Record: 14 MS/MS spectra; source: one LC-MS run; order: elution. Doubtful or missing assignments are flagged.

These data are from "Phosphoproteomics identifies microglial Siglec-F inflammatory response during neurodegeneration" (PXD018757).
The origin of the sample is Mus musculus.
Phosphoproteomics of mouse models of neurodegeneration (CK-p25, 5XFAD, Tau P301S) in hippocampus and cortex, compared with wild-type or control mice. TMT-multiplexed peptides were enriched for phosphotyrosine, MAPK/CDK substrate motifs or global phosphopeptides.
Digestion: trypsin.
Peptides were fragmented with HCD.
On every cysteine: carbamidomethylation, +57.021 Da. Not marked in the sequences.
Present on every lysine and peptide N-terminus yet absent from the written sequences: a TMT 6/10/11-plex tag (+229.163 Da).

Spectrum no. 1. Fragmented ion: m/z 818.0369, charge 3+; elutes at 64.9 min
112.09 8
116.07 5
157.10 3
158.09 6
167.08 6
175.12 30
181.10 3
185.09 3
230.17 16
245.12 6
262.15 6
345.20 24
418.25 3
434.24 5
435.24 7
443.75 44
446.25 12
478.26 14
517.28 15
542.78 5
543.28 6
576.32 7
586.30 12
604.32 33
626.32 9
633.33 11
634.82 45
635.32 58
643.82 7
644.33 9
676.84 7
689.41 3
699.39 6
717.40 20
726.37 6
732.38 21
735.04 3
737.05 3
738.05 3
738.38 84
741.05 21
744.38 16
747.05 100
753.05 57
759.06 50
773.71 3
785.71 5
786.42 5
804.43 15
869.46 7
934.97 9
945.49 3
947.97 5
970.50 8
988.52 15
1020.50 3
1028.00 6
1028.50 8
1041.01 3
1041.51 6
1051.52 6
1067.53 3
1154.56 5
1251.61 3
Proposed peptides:
1. DTASLSTT[+79.9663]PSES[+79.9663]PRAQATSR (confidence 75%)
2. DTASLST[+79.9663]TPSES[+79.9663]PRAQATSR (confidence 15%)
3. DTASLSTTPS[+79.9663]ES[+79.9663]PRAQATSR (confidence 10%)
Localization is not certain.
Species: Mus musculus
Fragment assignments for the leading candidate:
m/z 635.32: y12-98(2+)+i
m/z 634.82: y12-98(2+)
m/z 443.75: y8(2+)
m/z 604.32: b4
m/z 175.12: y1
m/z 345.20: b1
m/z 717.40: b5
m/z 230.17: whole tag
m/z 517.28: b3
m/z 988.52: b8-98
m/z 804.43: b6
m/z 478.26: y9-98(2+)
m/z 586.30: b4-18
m/z 446.25: b2
m/z 633.33: y6
m/z 112.09: R-17 immonium
m/z 576.32: a4
m/z 435.24: y8-17(2+)
m/z 869.46: y8-17
m/z 543.28: y10-98(2+)+i
m/z 699.39: b5-18
m/z 262.15: y2
m/z 245.12: y2-17
m/z 158.09: y1-17
m/z 434.24: y4
m/z 542.78: y10-98(2+)
m/z 786.42: b6-18
m/z 418.25: a2
m/z 689.41: a5

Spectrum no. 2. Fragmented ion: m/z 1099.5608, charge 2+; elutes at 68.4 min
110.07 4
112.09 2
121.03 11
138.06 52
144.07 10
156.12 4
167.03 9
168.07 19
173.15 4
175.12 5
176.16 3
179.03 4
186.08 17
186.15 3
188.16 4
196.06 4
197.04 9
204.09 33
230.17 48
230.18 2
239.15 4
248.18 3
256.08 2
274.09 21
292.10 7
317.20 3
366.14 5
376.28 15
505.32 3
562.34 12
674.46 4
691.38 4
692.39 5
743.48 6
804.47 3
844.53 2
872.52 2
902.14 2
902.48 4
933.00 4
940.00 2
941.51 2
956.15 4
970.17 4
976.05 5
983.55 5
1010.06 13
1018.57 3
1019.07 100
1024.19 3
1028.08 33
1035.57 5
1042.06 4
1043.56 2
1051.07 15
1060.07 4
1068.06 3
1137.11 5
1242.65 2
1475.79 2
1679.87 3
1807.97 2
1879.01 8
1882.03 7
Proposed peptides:
1. SKS[+79.9663]EM[+15.9949]NYIEGEK (confidence 70%)
2. SKSEM[+15.9949]NY[+79.9663]IEGEK (confidence 20%)
Localization is not certain.
Species: Mus musculus
Fragment assignments for the leading candidate:
m/z 230.17: whole tag
m/z 376.28: y1
m/z 562.34: y3
m/z 743.48: b3-98
m/z 691.38: y4
m/z 674.46: b2
m/z 317.20: b1
m/z 505.32: y2
m/z 804.47: y5
m/z 872.52: b4-98

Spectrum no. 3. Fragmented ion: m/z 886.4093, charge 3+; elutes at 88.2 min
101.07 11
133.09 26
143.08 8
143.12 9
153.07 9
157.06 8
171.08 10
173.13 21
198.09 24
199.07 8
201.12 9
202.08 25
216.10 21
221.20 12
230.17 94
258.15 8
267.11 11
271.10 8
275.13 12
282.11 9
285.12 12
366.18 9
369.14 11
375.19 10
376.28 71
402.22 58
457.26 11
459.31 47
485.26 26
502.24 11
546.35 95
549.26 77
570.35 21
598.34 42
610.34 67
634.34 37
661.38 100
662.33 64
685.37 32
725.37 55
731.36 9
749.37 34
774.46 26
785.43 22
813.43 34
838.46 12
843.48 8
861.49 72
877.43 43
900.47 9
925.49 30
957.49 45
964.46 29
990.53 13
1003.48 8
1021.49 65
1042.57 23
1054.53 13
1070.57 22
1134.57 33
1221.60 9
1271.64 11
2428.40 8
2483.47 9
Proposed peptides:
1. GDM[+15.9949]ISQSGLSNS[+79.9663]TESLDSM[+15.9949]K (confidence 55%)
2. GDM[+15.9949]ISQSGLSNST[+79.9663]ESLDSM[+15.9949]K (confidence 35%)
3. GDM[+15.9949]ISQSGLS[+79.9663]NSTESLDSM[+15.9949]K (confidence 10%)
Localization is not certain.
Species: Mus musculus
Fragment assignments for the leading candidate:
m/z 661.38: y4-64
m/z 546.35: y3-64
m/z 230.17: whole tag
m/z 549.26: b3
m/z 861.49: y6-64
m/z 376.28: y1
m/z 610.34: y3
m/z 1021.49: b8
m/z 662.33: b4
m/z 402.22: b2
m/z 725.37: y4
m/z 459.31: y2-64
m/z 957.49: b8-64
m/z 877.43: b6
m/z 598.34: b4-64
m/z 634.34: a4
m/z 749.37: b5
m/z 813.43: b6-64
m/z 1134.57: b9
m/z 685.37: b5-64
m/z 925.49: y6
m/z 964.46: b7
m/z 485.26: b3-64
m/z 774.46: y5-64
m/z 1070.57: b9-64
m/z 990.53: y7-64
m/z 1054.53: y7
m/z 838.46: y5
m/z 101.07: Q immonium
m/z 1271.64: b11-64
m/z 731.36: b5-18
m/z 1221.60: b10
m/z 900.47: b7-64
m/z 1003.48: b8-18
m/z 258.15: int. SGL

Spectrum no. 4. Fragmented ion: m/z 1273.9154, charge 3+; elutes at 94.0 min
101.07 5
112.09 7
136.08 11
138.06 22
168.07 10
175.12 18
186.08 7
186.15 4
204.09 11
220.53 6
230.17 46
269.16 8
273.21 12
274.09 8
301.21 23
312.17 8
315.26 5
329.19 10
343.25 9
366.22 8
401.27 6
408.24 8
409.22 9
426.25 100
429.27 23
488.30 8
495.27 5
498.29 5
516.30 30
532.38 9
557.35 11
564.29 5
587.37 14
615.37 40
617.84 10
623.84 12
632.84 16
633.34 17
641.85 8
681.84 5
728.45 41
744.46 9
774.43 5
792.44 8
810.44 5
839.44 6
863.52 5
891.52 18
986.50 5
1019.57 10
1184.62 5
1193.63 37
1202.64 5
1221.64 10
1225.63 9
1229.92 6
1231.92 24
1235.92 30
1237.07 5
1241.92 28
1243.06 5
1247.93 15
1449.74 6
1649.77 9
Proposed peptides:
1. AQSVLYQSDLDESESCTAEDGATSRPLSS[+79.9663]PPGR (confidence 80%)
Fragment assignments:
m/z 426.25: y4
m/z 230.17: whole tag
m/z 728.45: b5
m/z 615.37: b4
m/z 516.30: b3
m/z 301.21: b1
m/z 429.27: b2
m/z 891.52: b6
m/z 175.12: y1
m/z 633.34: y13-98(2+)+i
m/z 632.84: y13-98(2+)
m/z 587.37: a4
m/z 273.21: a1
m/z 136.08: Y immonium
m/z 329.19: y3
m/z 1019.57: b7
m/z 1221.64: b9
m/z 409.22: y4-17
m/z 408.24: y4-18
m/z 488.30: a3
m/z 792.44: y8-98
m/z 312.17: y3-17
m/z 112.09: R-17 immonium
m/z 1449.74: b11
m/z 401.27: a2
m/z 495.27: y5-98
m/z 681.84: y13(2+)
m/z 101.07: Q immonium
m/z 863.52: a6
m/z 498.29: b3-18

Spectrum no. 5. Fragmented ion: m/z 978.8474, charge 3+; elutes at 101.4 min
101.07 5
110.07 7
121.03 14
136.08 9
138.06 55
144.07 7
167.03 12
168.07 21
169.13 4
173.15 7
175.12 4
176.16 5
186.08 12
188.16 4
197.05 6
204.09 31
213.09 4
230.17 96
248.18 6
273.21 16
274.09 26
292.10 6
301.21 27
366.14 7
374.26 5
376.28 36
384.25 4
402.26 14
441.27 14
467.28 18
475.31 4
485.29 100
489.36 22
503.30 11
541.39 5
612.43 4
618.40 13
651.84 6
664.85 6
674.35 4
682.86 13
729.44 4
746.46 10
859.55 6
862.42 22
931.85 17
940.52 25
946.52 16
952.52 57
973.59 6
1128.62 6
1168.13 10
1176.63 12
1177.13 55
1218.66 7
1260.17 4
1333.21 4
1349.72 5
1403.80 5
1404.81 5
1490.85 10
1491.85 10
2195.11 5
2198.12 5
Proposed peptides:
1. ATTPPNQGRPDS[+79.9663]PVYANLQELK (confidence 60%)
2. ATTPPNQGRPDSPVY[+79.9663]ANLQELK (confidence 20%)
3. ATT[+79.9663]PPNQGRPDSPVYANLQELK (confidence 20%)
Localization is not certain.
Species: Mus musculus
Fragment assignments for the leading candidate:
m/z 485.29: b3-18
m/z 230.17: whole tag
m/z 376.28: y1
m/z 301.21: b1
m/z 489.36: y2
m/z 273.21: a1
m/z 402.26: b2
m/z 618.40: y3
m/z 682.86: b11(2+)
m/z 503.30: b3
m/z 746.46: y4
m/z 136.08: Y immonium
m/z 973.59: y6
m/z 859.55: y5
m/z 1404.81: y10+i
m/z 374.26: a2
m/z 101.07: Q immonium
m/z 1403.80: y10
m/z 674.35: b11-17(2+)
m/z 384.25: b2-18
m/z 475.31: a3
m/z 729.44: y4-17

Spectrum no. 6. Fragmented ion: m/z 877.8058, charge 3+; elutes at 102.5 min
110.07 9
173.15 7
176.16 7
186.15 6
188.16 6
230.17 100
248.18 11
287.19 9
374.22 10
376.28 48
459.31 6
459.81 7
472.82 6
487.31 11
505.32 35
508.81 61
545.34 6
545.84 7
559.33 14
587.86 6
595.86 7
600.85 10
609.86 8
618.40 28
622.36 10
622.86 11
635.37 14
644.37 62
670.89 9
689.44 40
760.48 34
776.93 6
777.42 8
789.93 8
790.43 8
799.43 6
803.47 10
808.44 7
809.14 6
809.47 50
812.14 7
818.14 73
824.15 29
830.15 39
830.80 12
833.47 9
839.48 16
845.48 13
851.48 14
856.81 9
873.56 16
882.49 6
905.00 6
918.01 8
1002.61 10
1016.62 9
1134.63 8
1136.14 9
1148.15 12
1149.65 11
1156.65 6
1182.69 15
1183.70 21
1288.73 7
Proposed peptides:
1. GSLGKDTTS[+79.9663]PM[+15.9949]ELAALEK (confidence 80%)
2. GSLGKDTT[+79.9663]SPM[+15.9949]ELAALEK (confidence 15%)
Localization is not certain.
Species: Mus musculus
Fragment assignments for the leading candidate:
m/z 230.17: whole tag
m/z 644.37: b9-98(2+)
m/z 508.81: b6(2+)
m/z 376.28: y1
m/z 689.44: y4
m/z 505.32: y2
m/z 760.48: y5
m/z 618.40: y3
m/z 1183.70: y9-64+i
m/z 873.56: y6
m/z 1182.69: y9-64
m/z 559.33: b7(2+)
m/z 1149.65: y8
m/z 487.31: b3
m/z 374.22: b2
m/z 1002.61: y7
m/z 600.85: b8-18(2+)
m/z 287.19: b1
m/z 1016.62: b6
m/z 609.86: b8(2+)
m/z 459.31: a3

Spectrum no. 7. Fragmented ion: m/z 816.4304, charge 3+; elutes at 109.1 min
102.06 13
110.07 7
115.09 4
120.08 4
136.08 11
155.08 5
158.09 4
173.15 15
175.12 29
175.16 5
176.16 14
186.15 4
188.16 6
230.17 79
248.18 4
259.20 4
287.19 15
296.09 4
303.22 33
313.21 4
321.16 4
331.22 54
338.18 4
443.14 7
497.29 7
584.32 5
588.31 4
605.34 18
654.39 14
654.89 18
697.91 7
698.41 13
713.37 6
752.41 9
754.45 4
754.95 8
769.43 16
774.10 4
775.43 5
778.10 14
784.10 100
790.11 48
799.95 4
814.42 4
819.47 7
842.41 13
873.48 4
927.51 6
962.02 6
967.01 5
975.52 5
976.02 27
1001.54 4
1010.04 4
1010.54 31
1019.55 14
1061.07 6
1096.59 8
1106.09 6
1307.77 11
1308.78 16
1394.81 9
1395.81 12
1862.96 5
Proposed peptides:
1. TPS[+79.9663]SEEISPTKFPGLYR (confidence 60%)
2. TPSS[+79.9663]EEISPTKFPGLYR (confidence 40%)
Localization is not certain.
Species: Mus musculus
Fragment assignments for the leading candidate:
m/z 230.17: whole tag
m/z 331.22: b1
m/z 303.22: a1
m/z 175.12: y1
m/z 605.34: y5
m/z 654.89: y9(2+)+i
m/z 1308.78: y9+i
m/z 654.39: y9(2+)
m/z 842.41: b6-98
m/z 102.06: E immonium
m/z 1395.81: y10+i
m/z 1307.77: y9
m/z 136.08: Y immonium
m/z 752.41: y6
m/z 1394.81: y10
m/z 697.91: y10(2+)
m/z 497.29: b3-98
m/z 713.37: b5-98
m/z 584.32: b4-98
m/z 1010.04: y16-98(2+)
m/z 120.08: F immonium
m/z 588.31: y5-17
m/z 158.09: y1-17
m/z 338.18: y2
m/z 754.45: y11(2+)
m/z 321.16: y2-17

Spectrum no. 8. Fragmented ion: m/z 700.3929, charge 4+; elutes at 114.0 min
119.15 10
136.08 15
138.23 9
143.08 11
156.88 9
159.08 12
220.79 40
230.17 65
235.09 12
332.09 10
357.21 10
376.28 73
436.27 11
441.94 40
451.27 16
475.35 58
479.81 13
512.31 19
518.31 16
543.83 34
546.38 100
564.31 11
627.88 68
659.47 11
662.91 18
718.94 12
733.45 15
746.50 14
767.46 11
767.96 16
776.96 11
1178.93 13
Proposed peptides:
1. AKEVAEVS[+79.9663]PLSAANM[+15.9949]SIAVK (confidence 90%)
Monoisotopic mass: 2797.5269 Da | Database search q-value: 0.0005 | Species: Mus musculus | Order not fixed by the main ion series: A1-E6, V7-M15
Fragment assignments:
m/z 546.38: y3
m/z 376.28: y1
m/z 627.88: b8-98(2+)
m/z 230.17: whole tag
m/z 475.35: y2
m/z 543.83: b6(2+)
m/z 746.50: y5
m/z 159.08: int. SA
m/z 659.47: y4
m/z 143.08: int. AA

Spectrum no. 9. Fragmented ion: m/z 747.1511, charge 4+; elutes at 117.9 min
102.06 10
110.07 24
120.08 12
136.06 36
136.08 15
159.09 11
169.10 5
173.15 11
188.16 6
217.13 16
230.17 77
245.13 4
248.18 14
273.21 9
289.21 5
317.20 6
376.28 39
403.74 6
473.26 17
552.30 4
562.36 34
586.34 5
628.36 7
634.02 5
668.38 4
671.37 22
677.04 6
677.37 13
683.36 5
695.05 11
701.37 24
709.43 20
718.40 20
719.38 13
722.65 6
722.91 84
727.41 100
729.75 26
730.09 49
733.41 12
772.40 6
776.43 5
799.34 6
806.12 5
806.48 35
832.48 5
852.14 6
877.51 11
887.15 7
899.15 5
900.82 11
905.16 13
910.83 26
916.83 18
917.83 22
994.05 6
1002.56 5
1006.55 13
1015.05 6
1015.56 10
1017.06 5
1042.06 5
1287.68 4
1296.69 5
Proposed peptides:
1. SS[+79.9663]SLDALGPARKEEEAPFWK (confidence 50%)
2. SSS[+79.9663]LDALGPARKEEEAPFWK (confidence 45%)
Localization is not certain.
Species: Mus musculus
Fragment assignments for the leading candidate:
m/z 230.17: whole tag
m/z 730.09: y15(3+)+i
m/z 376.28: y1
m/z 806.48: y4
m/z 562.36: y2
m/z 729.75: y15(3+)
m/z 701.37: b5-98
m/z 709.43: y3
m/z 473.26: b3-98
m/z 120.08: F immonium
m/z 159.09: W immonium
m/z 877.51: y5
m/z 102.06: E immonium
m/z 799.34: b5
m/z 722.65: parent-98(4+)
m/z 317.20: b1
m/z 403.74: y4(2+)
m/z 772.40: b6-98
m/z 289.21: a1
m/z 586.34: b4-98
m/z 668.38: y13(3+)

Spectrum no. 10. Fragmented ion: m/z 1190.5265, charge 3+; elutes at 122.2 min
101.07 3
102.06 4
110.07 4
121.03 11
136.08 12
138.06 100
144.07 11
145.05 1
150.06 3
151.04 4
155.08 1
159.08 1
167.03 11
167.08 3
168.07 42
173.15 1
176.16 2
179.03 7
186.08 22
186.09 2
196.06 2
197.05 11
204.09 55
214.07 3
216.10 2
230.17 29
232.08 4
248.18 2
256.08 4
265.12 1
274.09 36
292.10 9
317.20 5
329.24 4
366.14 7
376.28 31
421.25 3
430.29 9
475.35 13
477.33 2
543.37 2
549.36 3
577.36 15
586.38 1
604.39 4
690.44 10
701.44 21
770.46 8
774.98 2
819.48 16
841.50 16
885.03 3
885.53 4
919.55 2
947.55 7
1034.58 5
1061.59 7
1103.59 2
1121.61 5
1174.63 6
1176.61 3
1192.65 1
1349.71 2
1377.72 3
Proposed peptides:
1. SLFLEQSSAGQYTNS[+79.9663]DEEDGYAS[+79.9663]PEVK (confidence 40%)
2. SLFLEQSSAGQYT[+79.9663]NSDEEDGYAS[+79.9663]PEVK (confidence 30%)
3. SLFLEQSSAGQY[+79.9663]TNSDEEDGYAS[+79.9663]PEVK (confidence 25%)
Localization is not certain.
Species: Mus musculus
Fragment assignments for the leading candidate:
m/z 376.28: y1
m/z 230.17: whole tag
m/z 701.44: y4
m/z 841.50: y6-98
m/z 819.48: b5
m/z 577.36: b3
m/z 475.35: y2
m/z 136.08: Y immonium
m/z 690.44: b4
m/z 430.29: b2
m/z 770.46: y5-98
m/z 947.55: b6
m/z 1061.59: y8-98
m/z 1174.63: b9-18
m/z 1034.58: b7
m/z 317.20: b1
m/z 1121.61: b8
m/z 604.39: y3
m/z 102.06: E immonium
m/z 1377.72: b11
m/z 421.25: y6-98(2+)
m/z 1176.61: y9-98
m/z 101.07: Q immonium
m/z 549.36: a3
m/z 919.55: a6
m/z 216.10: int. SAG
m/z 1103.59: b8-18
m/z 586.38: y3-18
m/z 1192.65: b9

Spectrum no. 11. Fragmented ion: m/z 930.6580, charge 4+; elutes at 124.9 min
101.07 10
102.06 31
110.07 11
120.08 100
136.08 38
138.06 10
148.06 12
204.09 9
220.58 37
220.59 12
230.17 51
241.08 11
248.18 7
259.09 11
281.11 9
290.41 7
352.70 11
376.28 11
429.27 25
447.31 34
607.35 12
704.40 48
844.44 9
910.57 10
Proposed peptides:
1. EGTQQASEGY[+79.9663]FSQSQEEEFAQSEEPCAK (confidence 20%)
2. EGTQQAS[+79.9663]EGYFSQSQEEEFAQSEEPCAK (confidence 15%)
3. EGTQQASEGYFSQSQEEEFAQS[+79.9663]EEPCAK (confidence 10%)
4. EGTQQASEGYFS[+79.9663]QSQEEEFAQSEEPCAK (confidence 5%)
Localization is not certain.
Fragment assignments for the leading candidate:
m/z 120.08: F immonium
m/z 230.17: whole tag
m/z 704.40: y4
m/z 136.08: Y immonium
m/z 447.31: y2
m/z 102.06: E immonium
m/z 607.35: y3
m/z 241.08: int. EE-18
m/z 352.70: y4(2+)
m/z 376.28: y1
m/z 259.09: int. EE
m/z 101.07: Q immonium
m/z 844.44: b6

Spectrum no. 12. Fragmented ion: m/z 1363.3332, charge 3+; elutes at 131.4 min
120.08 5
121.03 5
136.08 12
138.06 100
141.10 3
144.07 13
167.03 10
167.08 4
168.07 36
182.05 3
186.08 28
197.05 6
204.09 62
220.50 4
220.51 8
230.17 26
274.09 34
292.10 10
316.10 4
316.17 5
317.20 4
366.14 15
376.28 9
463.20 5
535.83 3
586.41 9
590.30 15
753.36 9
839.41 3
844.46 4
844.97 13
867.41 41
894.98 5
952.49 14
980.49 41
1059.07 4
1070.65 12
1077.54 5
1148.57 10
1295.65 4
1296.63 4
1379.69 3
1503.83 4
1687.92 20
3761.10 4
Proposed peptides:
1. SGSEYNLPAFM[+15.9949]SLYS[+79.9663]PTETPSGSSTTPSSGRPLK (confidence 50%)
2. SGSEYNLPAFM[+15.9949]S[+79.9663]LYSPTETPSGSSTTPSSGRPLK (confidence 20%)
3. SGSEYNLPAFM[+15.9949]SLY[+79.9663]SPTETPSGSSTTPSSGRPLK (confidence 10%)
4. SGSEYNLPAFM[+15.9949]SLYSPT[+79.9663]ETPSGSSTTPSSGRPLK (confidence 10%)
Localization is not certain.
Species: Mus musculus
Fragment assignments for the leading candidate:
m/z 867.41: b6
m/z 980.49: b7
m/z 230.17: whole tag
m/z 1687.92: y15
m/z 590.30: b4
m/z 952.49: a7
m/z 136.08: Y immonium
m/z 1070.65: y8
m/z 1148.57: b9
m/z 376.28: y1
m/z 753.36: b5
m/z 586.41: y3
m/z 316.17: int. PAF
m/z 463.20: int. PAFM[+15.9949]
m/z 120.08: F immonium
m/z 1077.54: b8
m/z 894.98: y16(2+)
m/z 317.20: b1
m/z 1503.83: y13
m/z 844.46: y15(2+)
m/z 1295.65: b10
m/z 839.41: a6
m/z 535.83: y8(2+)

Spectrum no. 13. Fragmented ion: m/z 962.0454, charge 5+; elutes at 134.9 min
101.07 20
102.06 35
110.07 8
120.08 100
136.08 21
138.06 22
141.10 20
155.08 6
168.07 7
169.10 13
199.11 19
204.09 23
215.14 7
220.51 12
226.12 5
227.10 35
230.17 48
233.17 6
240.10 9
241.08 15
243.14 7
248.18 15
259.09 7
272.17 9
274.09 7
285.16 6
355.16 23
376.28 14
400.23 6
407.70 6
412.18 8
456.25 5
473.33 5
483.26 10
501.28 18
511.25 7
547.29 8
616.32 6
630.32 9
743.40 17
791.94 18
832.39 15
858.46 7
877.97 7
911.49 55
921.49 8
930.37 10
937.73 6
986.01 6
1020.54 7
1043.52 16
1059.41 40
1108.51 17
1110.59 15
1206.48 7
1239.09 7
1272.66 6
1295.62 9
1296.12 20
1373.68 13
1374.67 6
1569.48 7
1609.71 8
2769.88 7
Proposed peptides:
1. TSES[+79.9663]SEEFLEEEPEQGVIDFEDESGDKDAQPALETQPR (confidence 70%)
2. TSESS[+79.9663]EEFLEEEPEQGVIDFEDESGDKDAQPALETQPR (confidence 25%)
Localization is not certain.
Species: Mus musculus
Fragment assignments for the leading candidate:
m/z 120.08: F immonium
m/z 911.49: y8
m/z 230.17: whole tag
m/z 1059.41: b7
m/z 227.10: int. EP
m/z 102.06: E immonium
m/z 355.16: int. PEQ
m/z 1296.12: y21(2+)+i
m/z 141.10: int. PA-28
m/z 101.07: Q immonium
m/z 199.11: int. EP-28
m/z 791.94: y12(2+)
m/z 501.28: y4
m/z 1108.51: b8-98
m/z 743.40: y6
m/z 1043.52: y17(2+)
m/z 241.08: int. EE-18
m/z 1110.59: y10
m/z 832.39: b6-98
m/z 169.10: int. PA
m/z 1373.68: y23(2+)
m/z 930.37: b6
m/z 272.17: y2
m/z 1295.62: y21(2+)
m/z 630.32: y5
m/z 921.49: y15(2+)
m/z 412.18: int. PEQG
m/z 547.29: b3
m/z 259.09: int. EE
m/z 1239.09: y20(2+)
m/z 877.97: y14(2+)
m/z 511.25: int. PEQGV
m/z 215.14: int. LE-28
m/z 1206.48: b8
m/z 243.14: int. LE
m/z 616.32: b4-98
m/z 285.16: int. QGV
m/z 400.23: y3
m/z 986.01: y16(2+)
m/z 456.25: y8(2+)
m/z 226.12: int. QP

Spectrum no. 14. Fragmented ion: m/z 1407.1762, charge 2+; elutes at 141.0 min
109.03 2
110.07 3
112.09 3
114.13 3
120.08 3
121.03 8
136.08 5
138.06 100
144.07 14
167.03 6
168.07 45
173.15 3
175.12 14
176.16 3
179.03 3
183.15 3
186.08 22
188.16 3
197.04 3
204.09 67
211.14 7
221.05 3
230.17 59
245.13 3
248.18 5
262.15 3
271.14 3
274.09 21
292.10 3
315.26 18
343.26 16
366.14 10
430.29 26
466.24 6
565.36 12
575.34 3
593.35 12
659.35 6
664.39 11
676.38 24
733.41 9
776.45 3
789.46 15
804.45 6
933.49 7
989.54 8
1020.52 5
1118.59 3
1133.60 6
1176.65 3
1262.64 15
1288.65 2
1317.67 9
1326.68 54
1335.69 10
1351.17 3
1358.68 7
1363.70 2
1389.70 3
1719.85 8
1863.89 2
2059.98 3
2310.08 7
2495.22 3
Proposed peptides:
1. LSYAS[+79.9663]AESLETM[+15.9949]SEAELPLGFSR (confidence 95%)
Monoisotopic mass: 2812.3081 Da | Species: Mus musculus | Order not fixed by the main ion series: S5-S13, A15-E16, P18-L19, G20-F21
Fragment assignments:
m/z 230.17: whole tag
m/z 430.29: b2
m/z 676.38: y6
m/z 315.26: a1
m/z 343.26: b1
m/z 1262.64: b10-98
m/z 789.46: y7
m/z 175.12: y1
m/z 593.35: b3
m/z 565.36: a3
m/z 664.39: b4
m/z 733.41: b5-98
m/z 989.54: y9
m/z 933.49: b7-98
m/z 804.45: b6-98
m/z 659.35: y6-17
m/z 466.24: y4
m/z 1133.60: b9-98
m/z 136.08: Y immonium
m/z 1020.52: b8-98
m/z 1389.70: y13-64
m/z 262.15: y2
m/z 120.08: F immonium
m/z 1118.59: y10
m/z 112.09: R-17 immonium
m/z 575.34: b3-18
m/z 245.13: y2-17
m/z 1288.65: y12-64
m/z 1363.70: b11-98